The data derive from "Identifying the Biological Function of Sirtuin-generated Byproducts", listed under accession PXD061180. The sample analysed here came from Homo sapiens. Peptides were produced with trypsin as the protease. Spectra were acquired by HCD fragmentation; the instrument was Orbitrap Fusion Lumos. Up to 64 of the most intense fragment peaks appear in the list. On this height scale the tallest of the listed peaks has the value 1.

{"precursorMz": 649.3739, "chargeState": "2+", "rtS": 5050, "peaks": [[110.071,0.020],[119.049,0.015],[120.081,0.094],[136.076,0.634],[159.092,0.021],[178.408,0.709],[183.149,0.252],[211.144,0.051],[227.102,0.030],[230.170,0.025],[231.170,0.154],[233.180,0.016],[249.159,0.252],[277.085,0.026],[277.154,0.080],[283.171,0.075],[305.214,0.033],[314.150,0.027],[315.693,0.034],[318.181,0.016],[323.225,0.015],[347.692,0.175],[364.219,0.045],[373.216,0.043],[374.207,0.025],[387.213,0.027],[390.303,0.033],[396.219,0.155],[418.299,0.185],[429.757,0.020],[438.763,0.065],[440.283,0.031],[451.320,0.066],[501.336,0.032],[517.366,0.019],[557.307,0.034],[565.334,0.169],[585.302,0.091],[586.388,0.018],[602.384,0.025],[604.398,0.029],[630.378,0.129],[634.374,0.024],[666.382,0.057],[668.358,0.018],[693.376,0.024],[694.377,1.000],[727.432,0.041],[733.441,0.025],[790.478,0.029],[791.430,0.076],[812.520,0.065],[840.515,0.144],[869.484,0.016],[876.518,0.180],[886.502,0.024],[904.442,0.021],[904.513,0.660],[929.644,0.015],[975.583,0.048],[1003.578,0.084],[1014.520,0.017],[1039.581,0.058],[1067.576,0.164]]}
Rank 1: (+304.21)-LM(+15.99)EPIYLV
Estimated confidence: 99%
Could also be: none in contention
Modified residues: a TMTpro tag on the N-terminus and oxidation on M2; Formula: C55[13C]7H101N9[15N]2O16S; Error: +0.7 ppm; Matched intensity: 67%; Backbone bonds with an ion: 6 of 7; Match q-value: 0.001; Organism: Homo sapiens; Measured neutral mass: 1296.733 Da
Explained peaks: b3+ 694.377, b5+ 904.513, imm. Y 136.076, IY-CO internal 249.159, PI-CO internal 183.149, b1+ 418.299, a5+ 876.518, b2+ 565.334, b6+ 1067.576, y2+ 231.170, b5-CH4SO+ 840.515, b3-CH4SO+ 630.378, b6-CH4SO+ 1003.578, IY internal 277.154, b4+ 791.430, a6+ 1039.581, a3+ 666.382, PI internal 211.144, b4-CH4SO+ 727.432, whole tag 305.214, a1+ 390.303, b2-CH4SO+ 501.336, EP internal 227.102, M(+15.99)E internal 277.085, PIY internal 374.207, b5-H2O+ 886.502